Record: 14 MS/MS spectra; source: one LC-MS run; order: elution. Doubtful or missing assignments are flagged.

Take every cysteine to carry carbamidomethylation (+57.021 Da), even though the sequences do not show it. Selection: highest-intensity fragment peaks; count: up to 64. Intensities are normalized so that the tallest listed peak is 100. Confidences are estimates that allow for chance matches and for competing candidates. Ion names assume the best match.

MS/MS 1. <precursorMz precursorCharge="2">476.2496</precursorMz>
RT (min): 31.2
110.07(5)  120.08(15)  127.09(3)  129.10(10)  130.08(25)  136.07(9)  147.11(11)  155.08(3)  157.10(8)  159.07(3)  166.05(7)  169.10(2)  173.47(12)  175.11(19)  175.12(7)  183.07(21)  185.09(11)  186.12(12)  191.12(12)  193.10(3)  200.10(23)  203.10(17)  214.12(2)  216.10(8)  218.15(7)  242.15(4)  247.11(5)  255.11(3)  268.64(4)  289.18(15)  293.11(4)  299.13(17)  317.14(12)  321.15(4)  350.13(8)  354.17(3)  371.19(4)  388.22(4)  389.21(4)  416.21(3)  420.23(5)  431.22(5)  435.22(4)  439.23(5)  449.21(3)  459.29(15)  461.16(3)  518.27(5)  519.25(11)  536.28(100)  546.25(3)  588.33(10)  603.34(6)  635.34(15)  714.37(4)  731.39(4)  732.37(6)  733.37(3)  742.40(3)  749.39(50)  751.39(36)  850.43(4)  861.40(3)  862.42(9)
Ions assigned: 175.12 (y1); 439.23 (y3); 536.28 (y4); 268.64 (y4 2+); 635.34 (y5); 749.39 (y6); 850.43 (y7); 203.10 (b2); 317.14 (b3); 416.21 (b4); 321.15 (y2-NH3); 518.27 (y4-H2O); 519.25 (y4-NH3); 185.09 (b2-H2O); 299.13 (b3-H2O); 175.11 (a2); 388.22 (a4); 186.12 (int. NV-CO); 214.12 (int. NV); 216.10 (int. TN); 136.07 (immonium Y)
Sequence: TTNVPTYR - 99%
Mods: none
Error: +2.6 ppm
From protein: Type I cytoskeletal 18 (ROHU_030168, A0A498L7I0)
Likely co-fragmented peptide: AQYEGIAAK [z=2] - 147.11 (y1); 200.10 (b2); 218.15 (y2); 289.18 (y3); 459.29 (y5); 588.33 (y6); 751.39 (y7)

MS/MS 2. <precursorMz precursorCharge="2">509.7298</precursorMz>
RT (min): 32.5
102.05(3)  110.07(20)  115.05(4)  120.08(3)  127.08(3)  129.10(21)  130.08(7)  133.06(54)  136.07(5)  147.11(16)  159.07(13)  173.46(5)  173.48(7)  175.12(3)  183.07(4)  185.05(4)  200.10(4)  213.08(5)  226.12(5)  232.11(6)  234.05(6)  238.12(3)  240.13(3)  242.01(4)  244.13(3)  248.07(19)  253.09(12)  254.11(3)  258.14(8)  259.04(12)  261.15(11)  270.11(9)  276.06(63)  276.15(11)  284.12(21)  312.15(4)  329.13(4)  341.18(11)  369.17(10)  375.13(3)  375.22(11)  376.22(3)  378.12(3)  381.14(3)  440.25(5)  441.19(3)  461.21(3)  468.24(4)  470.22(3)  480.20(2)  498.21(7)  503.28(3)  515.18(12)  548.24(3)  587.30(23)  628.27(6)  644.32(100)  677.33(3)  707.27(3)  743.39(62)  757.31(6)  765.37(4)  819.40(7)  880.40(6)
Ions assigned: 147.11 (y1); 276.15 (y2); 375.22 (y3); 587.30 (y5); 644.32 (y6); 743.39 (y7); 276.06 (b2); 375.13 (b3); 129.10 (y1-H2O); 130.08 (y1-NH3); 258.14 (y2-H2O); 248.07 (a2); 213.08 (int. PD); 270.11 (int. GPD); 312.15 (int. PDV); 369.17 (int. VGPD); 441.19 (int. PDVE); 102.05 (immonium E)
Sequence: DCVGPDVEK - 99%
Mods: only the fixed ones
Error: +1.3 ppm
Likely co-fragmented peptide: HDFDLENK [z=2] - 253.09 (b2); 261.15 (y2); 503.28 (y4); 515.18 (b4); 628.27 (b5); 757.31 (b6); 765.37 (y6); 880.40 (y7)

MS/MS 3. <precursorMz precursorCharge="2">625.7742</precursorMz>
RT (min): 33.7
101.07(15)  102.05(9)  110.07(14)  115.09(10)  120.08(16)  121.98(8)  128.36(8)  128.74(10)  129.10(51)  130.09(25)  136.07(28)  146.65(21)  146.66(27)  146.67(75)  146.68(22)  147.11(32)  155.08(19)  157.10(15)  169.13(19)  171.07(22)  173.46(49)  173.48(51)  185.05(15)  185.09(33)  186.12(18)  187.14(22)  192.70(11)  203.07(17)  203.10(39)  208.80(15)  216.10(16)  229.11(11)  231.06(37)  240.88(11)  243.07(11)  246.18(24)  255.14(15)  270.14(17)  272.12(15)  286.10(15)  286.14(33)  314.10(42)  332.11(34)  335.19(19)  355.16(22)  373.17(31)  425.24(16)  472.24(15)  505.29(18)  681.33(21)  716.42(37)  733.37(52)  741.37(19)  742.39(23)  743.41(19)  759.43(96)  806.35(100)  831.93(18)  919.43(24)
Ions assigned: 147.11 (y1); 246.18 (y2); 806.35 (y7); 919.43 (y8); 231.06 (b2); 332.11 (b3); 129.10 (y1-H2O); 130.09 (y1-NH3); 314.10 (b3-H2O); 203.07 (a2); 102.05 (immonium E)
Sequence: DDTINEDSDVK - 99%
Mods: none
Error: +2.3 ppm
From protein: Cytochrome b-c1 complex subunit 7 (H4Q32_006218, A0ABQ8LQH2)

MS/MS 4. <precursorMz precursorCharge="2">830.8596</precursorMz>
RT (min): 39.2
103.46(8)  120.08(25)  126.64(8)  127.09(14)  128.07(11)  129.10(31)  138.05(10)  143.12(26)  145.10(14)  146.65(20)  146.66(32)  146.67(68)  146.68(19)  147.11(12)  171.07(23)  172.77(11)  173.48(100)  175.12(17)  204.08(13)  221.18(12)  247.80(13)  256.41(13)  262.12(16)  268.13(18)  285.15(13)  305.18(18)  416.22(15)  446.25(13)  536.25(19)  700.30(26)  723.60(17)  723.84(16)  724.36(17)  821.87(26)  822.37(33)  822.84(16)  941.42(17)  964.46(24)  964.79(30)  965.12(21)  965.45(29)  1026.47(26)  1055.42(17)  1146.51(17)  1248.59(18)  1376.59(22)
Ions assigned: 147.11 (y1); 305.18 (y3); 536.25 (y5); 1055.42 (y9); 700.30 (y12 2+); 262.12 (b2); 129.10 (y1-H2O); 120.08 (immonium F)
Sequence: FNTDKDCMIACSAK - 90%
Mods: only the fixed ones
Error: -0.5 ppm
From protein: BPTI Kunitz domain-containing-like protein (ROHU_033651, A0A498L9S5)

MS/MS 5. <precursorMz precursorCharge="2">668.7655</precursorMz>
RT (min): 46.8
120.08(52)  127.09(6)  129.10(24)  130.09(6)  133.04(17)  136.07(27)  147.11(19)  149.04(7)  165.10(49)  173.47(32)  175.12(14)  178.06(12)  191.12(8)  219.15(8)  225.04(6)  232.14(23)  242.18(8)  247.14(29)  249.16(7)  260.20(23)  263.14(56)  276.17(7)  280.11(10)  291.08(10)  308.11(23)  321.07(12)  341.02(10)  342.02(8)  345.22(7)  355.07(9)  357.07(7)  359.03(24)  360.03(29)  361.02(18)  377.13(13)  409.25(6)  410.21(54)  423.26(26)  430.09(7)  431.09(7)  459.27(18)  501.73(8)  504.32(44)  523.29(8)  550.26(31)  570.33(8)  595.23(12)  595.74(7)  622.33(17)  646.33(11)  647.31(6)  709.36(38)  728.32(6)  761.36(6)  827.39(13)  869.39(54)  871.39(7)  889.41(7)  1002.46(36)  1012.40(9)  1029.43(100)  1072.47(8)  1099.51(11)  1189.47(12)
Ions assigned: 175.12 (y1); 232.14 (y2); 345.22 (y3); 459.27 (y4); 622.33 (y5); 709.36 (y6); 869.39 (y7); 1029.43 (y8); 1189.47 (y9); 595.23 (y9 2+); 308.11 (b2); 1012.40 (y8-NH3); 280.11 (a2); 120.08 (immonium F); 133.04 (immonium C(cam)); 136.07 (immonium Y)
Sequence: FCCCSYNIGR - 99%
Mods: only the fixed ones
Error: +0.4 ppm
From protein: Fibrillin-1 (ROHU_027527, A0A498M6Z5)

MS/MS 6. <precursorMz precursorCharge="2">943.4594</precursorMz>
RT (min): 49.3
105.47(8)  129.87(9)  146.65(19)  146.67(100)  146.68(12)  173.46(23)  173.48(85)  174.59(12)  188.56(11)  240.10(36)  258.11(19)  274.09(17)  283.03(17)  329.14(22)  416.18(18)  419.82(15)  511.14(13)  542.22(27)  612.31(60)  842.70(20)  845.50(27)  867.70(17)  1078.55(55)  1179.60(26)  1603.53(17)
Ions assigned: 612.31 (y6); 1078.55 (y11); 1179.60 (y12); 258.11 (b2); 329.14 (b3); 416.18 (b4); 240.10 (b2-H2O); 542.22 (b6-H2O)
Sequence: [+42.0106]-SQASSGFTPAAQVPHGSSK - 90%
Mods: acetylation on the N-terminus
Error: +4.1 ppm
From protein: OCIA domain-containing protein 1 (H4Q32_014722, A0ABQ8LMN9)

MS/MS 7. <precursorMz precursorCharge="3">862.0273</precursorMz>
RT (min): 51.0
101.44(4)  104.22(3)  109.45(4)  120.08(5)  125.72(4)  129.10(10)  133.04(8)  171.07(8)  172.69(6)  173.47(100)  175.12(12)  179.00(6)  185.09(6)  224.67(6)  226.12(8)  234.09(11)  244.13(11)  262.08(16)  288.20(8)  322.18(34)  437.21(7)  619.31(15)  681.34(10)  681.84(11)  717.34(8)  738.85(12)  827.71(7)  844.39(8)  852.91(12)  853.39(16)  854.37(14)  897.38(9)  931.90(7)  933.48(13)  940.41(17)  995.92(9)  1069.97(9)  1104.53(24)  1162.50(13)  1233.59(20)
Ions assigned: 175.12 (y1); 322.18 (y2); 437.21 (y3); 940.41 (y17 2+); 262.08 (b2); 931.90 (y17-NH3 2+); 995.92 (y18-NH3 2+); 133.04 (a1); 234.09 (a2); 120.08 (immonium F)
Sequence: CTGEEQSSCGGESEHAQTLVDFR - 90%
Mods: only the fixed ones
Error: -0.0 ppm

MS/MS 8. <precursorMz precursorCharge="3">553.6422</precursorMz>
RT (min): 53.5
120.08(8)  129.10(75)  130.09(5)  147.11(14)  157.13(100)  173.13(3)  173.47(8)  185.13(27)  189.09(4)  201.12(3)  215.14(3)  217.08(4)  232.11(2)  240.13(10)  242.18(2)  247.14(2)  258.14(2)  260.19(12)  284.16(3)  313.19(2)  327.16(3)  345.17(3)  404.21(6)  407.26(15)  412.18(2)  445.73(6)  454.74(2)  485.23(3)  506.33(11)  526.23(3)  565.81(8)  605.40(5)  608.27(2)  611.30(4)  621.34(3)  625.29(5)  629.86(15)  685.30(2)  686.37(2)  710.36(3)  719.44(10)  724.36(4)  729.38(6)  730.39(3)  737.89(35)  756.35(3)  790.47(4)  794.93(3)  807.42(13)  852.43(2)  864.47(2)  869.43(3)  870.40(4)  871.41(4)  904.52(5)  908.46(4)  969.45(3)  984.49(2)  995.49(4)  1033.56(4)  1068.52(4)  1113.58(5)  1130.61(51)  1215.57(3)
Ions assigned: 147.11 (y1); 260.19 (y2); 407.26 (y3); 506.33 (y4); 605.40 (y5); 719.44 (y6); 790.47 (y7); 904.52 (y8); 1033.56 (y9); 1130.61 (y10); 565.81 (y10 2+); 629.86 (y11 2+); 737.89 (y13 2+); 185.13 (b2); 869.43 (b8); 129.10 (y1-H2O); 130.09 (y1-NH3); 242.18 (y2-H2O); 1113.58 (y10-NH3); 621.34 (y11-NH3 2+); 729.38 (y13-NH3 2+); 157.13 (a2); 173.13 (int. LS-CO); 189.09 (int. SE-CO); 201.12 (int. LS); 217.08 (int. SE); 240.13 (int. EK-H2O); 247.14 (int. VF); 258.14 (int. EK); 313.19 (int. NVV); 327.16 (int. SEK-H2O); 345.17 (int. SEK); 412.18 (int. PENA); 625.29 (int. PENANV); 120.08 (immonium F)
Sequence: ALSEKPENANVVFLK - 99%
Mods: none
Error: +0.5 ppm
From protein: 15-oxoprostaglandin 13-reductase (ROHU_024124, A0A498MY16)

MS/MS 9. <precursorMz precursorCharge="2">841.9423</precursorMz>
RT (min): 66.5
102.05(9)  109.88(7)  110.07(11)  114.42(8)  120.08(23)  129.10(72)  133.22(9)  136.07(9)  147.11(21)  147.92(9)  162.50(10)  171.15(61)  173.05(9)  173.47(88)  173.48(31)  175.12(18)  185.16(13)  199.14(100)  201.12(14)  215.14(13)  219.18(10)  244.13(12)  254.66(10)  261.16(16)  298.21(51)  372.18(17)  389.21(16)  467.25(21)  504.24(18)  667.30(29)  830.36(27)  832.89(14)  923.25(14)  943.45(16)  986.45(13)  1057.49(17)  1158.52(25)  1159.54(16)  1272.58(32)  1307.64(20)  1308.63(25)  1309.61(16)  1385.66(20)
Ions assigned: 147.11 (y1); 261.16 (y2); 389.21 (y3); 504.24 (y4); 667.30 (y5); 830.36 (y6); 943.45 (y7); 1057.49 (y8); 1158.52 (y9); 1272.58 (y10); 1385.66 (y11); 199.14 (b2); 298.21 (b3); 129.10 (y1-H2O); 244.13 (y2-NH3); 372.18 (y3-NH3); 171.15 (a2); 136.07 (immonium Y)
Sequence: VVVLNTNLYYDQNK - 99%
Mods: none
Error: +1.5 ppm

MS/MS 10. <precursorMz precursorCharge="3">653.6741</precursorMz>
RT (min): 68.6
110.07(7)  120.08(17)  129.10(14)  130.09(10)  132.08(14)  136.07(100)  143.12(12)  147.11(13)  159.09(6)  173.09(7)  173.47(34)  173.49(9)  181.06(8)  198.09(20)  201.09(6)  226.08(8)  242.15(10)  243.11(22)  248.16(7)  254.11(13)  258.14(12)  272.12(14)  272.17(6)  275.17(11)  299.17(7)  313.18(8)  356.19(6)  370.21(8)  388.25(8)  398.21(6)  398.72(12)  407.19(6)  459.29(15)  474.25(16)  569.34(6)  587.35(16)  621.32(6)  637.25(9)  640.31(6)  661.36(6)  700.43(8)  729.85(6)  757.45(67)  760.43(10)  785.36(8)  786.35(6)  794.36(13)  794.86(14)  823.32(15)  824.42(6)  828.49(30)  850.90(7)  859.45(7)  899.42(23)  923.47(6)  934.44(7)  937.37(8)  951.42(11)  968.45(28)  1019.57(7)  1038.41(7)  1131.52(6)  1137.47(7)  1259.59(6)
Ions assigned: 147.11 (y1); 275.17 (y2); 388.25 (y3); 459.29 (y4); 587.35 (y5); 700.43 (y6); 757.45 (y7); 828.49 (y8); 243.11 (b2); 356.19 (b3); 640.31 (b5); 968.45 (b8); 1131.52 (b9); 1259.59 (b11); 129.10 (y1-H2O); 130.09 (y1-NH3); 258.14 (y2-NH3); 226.08 (b2-NH3); 951.42 (b8-NH3); 242.15 (int. QI); 299.17 (int. GLQ); 313.18 (int. LQA); 370.21 (int. AGLQ); 398.21 (int. IFH); 110.07 (immonium H); 120.08 (immonium F); 136.07 (immonium Y)
Sequence: NQIFHVDNYAGLQALQK - 99%
Mods: none
Error: -0.3 ppm
From protein: Collagen alpha-6(VI) chain (H4Q32_017381, A0ABQ8LZM1)
Likely co-fragmented peptide: YPIEHGIITNWDDMEK [z=3] - 407.19 (y3); 637.25 (y5); 823.32 (y6); 937.37 (y7); 1038.41 (y8)

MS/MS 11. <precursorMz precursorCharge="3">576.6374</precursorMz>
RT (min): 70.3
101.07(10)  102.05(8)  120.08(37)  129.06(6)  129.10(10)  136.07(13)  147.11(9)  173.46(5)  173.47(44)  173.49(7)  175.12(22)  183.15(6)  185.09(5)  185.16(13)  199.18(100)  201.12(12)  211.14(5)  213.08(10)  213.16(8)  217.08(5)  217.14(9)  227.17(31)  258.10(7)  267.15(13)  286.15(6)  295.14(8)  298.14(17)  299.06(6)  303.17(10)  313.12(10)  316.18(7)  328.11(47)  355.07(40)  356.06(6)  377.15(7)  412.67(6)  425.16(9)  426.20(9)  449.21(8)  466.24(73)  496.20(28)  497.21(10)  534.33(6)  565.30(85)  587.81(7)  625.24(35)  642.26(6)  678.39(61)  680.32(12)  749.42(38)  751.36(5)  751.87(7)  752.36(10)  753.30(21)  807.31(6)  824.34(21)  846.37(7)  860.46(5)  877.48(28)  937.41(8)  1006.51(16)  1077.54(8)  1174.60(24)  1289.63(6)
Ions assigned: 175.12 (y1); 303.17 (y2); 466.24 (y3); 565.30 (y4); 678.39 (y5); 749.42 (y6); 877.48 (y7); 1006.51 (y8); 1174.60 (y10); 587.81 (y10 2+); 1289.63 (y11); 751.36 (y13 2+); 227.17 (b2); 286.15 (y2-NH3); 449.21 (y3-NH3); 860.46 (y7-NH3); 199.18 (a2); 183.15 (int. IP-CO); 185.09 (int. PD-CO); 185.16 (int. LV-CO); 211.14 (int. IP); 213.08 (int. PD); 213.16 (int. LV); 258.10 (int. EQ); 298.14 (int. PAE); 328.11 (int. PDD); 425.16 (int. PDDP); 426.20 (int. PAEQ); 496.20 (int. PDDPA); 625.24 (int. PDDPAE); 101.07 (immonium Q); 102.05 (immonium E); 136.07 (immonium Y)
Sequence: LIPDDPAEQALVYQR - 99%
Mods: none
Error: +0.8 ppm

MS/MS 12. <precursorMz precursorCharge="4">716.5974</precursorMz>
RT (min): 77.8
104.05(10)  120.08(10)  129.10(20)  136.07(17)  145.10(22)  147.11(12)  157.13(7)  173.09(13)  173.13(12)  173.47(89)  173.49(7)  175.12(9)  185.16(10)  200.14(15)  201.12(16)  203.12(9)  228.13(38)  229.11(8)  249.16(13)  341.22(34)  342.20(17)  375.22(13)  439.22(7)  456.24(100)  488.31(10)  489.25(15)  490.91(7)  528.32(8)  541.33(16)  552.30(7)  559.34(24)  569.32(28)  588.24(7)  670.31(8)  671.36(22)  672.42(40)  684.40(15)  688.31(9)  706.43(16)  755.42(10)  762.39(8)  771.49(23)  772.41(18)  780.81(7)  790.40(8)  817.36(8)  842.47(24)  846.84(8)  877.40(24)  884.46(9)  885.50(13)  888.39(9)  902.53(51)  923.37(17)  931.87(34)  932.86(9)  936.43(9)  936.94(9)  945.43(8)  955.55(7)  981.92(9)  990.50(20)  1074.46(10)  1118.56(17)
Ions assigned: 147.11 (y1); 375.22 (y3); 488.31 (y4); 559.34 (y5); 672.42 (y6); 771.49 (y7); 902.53 (y8); 173.09 (b2); 688.31 (b6); 817.36 (b7); 888.39 (b8); 1074.46 (b10); 931.87 (b18 2+); 129.10 (y1-H2O); 541.33 (y5-H2O); 885.50 (y8-NH3); 670.31 (b6-H2O); 923.37 (b18-NH3 2+); 145.10 (a2); 342.20 (int. LLD); 104.05 (immonium M)
Sequence: TAEEKEEAGEGDKGEMNGVMVLALLDK - 99%
Mods: none
Error: -0.8 ppm

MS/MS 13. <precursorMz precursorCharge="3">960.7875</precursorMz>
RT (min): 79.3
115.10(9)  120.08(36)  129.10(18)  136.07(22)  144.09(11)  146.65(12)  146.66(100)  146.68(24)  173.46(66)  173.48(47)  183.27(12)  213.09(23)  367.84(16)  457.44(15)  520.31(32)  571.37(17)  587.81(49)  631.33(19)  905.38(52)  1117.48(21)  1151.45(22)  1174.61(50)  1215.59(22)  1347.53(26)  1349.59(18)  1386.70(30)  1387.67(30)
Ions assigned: 520.31 (y4); 1174.61 (y10); 587.81 (y10 2+); 1386.70 (y12); 905.38 (b7); 1347.53 (b11); 129.10 (y1-H2O); 631.33 (y5-NH3); 120.08 (immonium F); 136.07 (immonium Y)
Sequence: YCRPEAQPDTEFPDPGCVIQPYLK - 60%

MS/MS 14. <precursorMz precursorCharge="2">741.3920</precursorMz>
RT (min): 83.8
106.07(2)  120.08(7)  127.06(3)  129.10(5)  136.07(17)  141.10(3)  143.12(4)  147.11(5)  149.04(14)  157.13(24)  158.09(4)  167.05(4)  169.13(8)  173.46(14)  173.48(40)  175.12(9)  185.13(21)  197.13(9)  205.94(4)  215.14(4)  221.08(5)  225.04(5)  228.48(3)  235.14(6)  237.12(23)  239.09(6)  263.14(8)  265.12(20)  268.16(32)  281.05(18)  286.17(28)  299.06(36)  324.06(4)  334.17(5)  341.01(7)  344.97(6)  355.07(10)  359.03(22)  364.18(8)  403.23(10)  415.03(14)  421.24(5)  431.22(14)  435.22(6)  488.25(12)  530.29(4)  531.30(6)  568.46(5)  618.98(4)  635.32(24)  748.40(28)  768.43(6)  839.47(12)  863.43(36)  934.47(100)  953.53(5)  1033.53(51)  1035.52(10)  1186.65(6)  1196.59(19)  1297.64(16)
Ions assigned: 175.12 (y1); 488.25 (y4); 635.32 (y5); 748.40 (y6); 863.43 (y7); 934.47 (y8); 1033.53 (y9); 1196.59 (y10); 1297.64 (y11); 185.13 (b2); 286.17 (b3); 158.09 (y1-NH3); 268.16 (b3-H2O); 431.22 (b4-H2O); 530.29 (b5-H2O); 157.13 (a2); 197.13 (int. LT-H2O); 215.14 (int. LT); 235.14 (int. YV-CO); 237.12 (int. TY-CO); 263.14 (int. YV); 265.12 (int. TY); 334.17 (int. YVA); 364.18 (int. TYV); 435.22 (int. TYVA); 120.08 (immonium F); 136.07 (immonium Y)
Sequence: ALTYVADLFNQAR - 99%
Mods: none
Error: +1.4 ppm
From protein: Collagen alpha-6(VI) chain (H4Q32_017381, A0ABQ8LZM1)

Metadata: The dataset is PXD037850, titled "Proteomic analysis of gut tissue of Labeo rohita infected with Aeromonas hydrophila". Sample species: Labeo rohita. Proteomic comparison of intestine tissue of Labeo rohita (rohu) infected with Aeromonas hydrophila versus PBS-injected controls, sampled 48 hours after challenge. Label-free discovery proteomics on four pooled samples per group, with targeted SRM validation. Recorded for this sample: material: intestine tissue; treatment: vehicle (PBS injection); time: 48 hours post infection. Proteolytic enzyme: trypsin. Instrument and fragmentation method: Orbitrap Fusion, HCD.